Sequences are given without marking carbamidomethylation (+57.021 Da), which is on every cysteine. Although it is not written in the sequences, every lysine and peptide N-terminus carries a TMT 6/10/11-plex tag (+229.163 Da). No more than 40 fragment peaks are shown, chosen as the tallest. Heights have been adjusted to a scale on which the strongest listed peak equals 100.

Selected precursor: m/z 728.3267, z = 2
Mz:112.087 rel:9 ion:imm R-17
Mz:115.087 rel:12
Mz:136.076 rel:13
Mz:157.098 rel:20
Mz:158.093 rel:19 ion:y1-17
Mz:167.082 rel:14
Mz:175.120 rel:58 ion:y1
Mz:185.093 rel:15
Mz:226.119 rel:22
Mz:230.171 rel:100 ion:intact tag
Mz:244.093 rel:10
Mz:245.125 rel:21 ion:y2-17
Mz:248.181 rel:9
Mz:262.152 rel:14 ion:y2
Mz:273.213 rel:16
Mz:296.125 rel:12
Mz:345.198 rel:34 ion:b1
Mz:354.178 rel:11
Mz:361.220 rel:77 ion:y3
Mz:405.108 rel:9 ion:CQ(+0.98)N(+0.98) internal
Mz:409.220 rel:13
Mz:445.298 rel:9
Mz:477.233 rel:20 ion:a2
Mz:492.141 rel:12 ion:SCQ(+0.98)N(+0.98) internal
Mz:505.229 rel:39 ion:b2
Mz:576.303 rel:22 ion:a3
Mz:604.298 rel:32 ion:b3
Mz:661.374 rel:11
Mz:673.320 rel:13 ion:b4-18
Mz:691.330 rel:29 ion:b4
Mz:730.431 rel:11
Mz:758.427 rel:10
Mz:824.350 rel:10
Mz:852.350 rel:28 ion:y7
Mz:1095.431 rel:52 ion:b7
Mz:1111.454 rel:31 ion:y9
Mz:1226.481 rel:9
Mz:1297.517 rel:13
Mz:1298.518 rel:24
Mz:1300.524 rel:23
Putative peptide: DCVSCQ(+0.98)N(+0.98)VSR
Reliability: 0.99
Mods: deamidation on Q6 and deamidation on N7
Chemical formula: C53[13C]4H95N16[15N]O23S2
Monoisotopic mass: 1454.6333 Da
Share of listed intensity explained: 68%
Species: Mus musculus

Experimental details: Material from Mus musculus was analysed. Conditions of this sample: strain: C57BL/6J; material: pancreatic islets.